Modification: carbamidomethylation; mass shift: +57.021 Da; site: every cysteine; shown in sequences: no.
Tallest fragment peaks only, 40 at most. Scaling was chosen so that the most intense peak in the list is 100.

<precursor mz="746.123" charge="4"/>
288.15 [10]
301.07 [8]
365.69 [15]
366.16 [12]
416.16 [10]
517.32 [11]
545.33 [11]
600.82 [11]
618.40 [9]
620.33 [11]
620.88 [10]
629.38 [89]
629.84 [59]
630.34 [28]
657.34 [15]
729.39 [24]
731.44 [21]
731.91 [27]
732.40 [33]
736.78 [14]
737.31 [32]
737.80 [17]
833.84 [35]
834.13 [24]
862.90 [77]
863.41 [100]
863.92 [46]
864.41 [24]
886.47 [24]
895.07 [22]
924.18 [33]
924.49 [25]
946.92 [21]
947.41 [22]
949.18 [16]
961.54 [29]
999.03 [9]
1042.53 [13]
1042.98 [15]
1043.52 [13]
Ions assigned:
- y5, 517.32
- y6 +T, 618.40
- y7 +I, 731.44
- y9 +TE, 961.54
- y10 2+ +K, 545.33
- y12 2+ +PA, 629.84
- y19 2+, 999.03
- y20 2+ +S, 1042.98
- y27 3+, 949.18
- b2 +HY, 301.07
- b3 +D, 416.16
- b6 +LAG, 657.34
- b16 2+, 862.90
- b18 2+ +PA, 947.41
Leading candidate: HYDLAGLQSMLAHDGDPAKTEITIAADK
Estimated confidence: very likely
Molecular formula: C129H205N35O44S | Matched intensity: 30% | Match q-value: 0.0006 | Observed mass: 2980.463 Da | Residues whose order the peaks leave open: L4-G6, L7-Q8, M10-D16, P17-A18, T20-E21, I24-K28

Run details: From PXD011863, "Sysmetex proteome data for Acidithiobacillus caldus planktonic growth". Sampled organism(s): Acidithiobacillus caldus. Recorded for this sample: material: planktonic cells. Digest: trypsin. Analysis was carried out on LTQ Orbitrap Elite. Expect fragment mass errors of up to 0.5 m/z.